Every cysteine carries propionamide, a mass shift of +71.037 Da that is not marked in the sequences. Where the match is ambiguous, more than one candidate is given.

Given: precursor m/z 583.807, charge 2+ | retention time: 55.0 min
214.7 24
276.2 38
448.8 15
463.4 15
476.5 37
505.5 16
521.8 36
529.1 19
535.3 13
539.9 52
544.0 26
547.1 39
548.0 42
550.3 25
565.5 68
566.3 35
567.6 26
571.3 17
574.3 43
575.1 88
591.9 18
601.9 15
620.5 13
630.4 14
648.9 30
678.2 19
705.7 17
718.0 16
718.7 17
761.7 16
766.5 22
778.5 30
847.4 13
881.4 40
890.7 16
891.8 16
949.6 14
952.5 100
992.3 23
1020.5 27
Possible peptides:
1. LTAYEAELTR (99%)
Modifications: none
Theoretical neutral mass: 1165.5979 Da
Share of listed intensity explained: 31%
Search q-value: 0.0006
Protein match: ATP synthase subunit b (atpF, A0ABQ0ECZ4)
Protein positions: 59-68
Taxon: Desulfovibrio falkowii
Measured neutral mass: 1165.599 Da
Order taken from the database: L1-T2, Y4-E7
Peak assignments:
276.2 y2
550.3 a5
571.3 y5-H2O
575.1 precursor-H2O 2+
778.5 b7
881.4 y7
952.5 y8
992.3 b9

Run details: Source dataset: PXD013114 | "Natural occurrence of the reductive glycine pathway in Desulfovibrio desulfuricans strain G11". The sample was sourced from Desulfovibrio falkowii. Sample details: strain: G11 (DSM 7057); material: cells; medium: heterotrophic (acetate/H2/CO2/sulphate); time: late exponential phase. Digested with trypsin. Instrument and fragmentation method: LTQ Orbitrap, CID. MS2 resolution: low (0.5 m/z tolerance).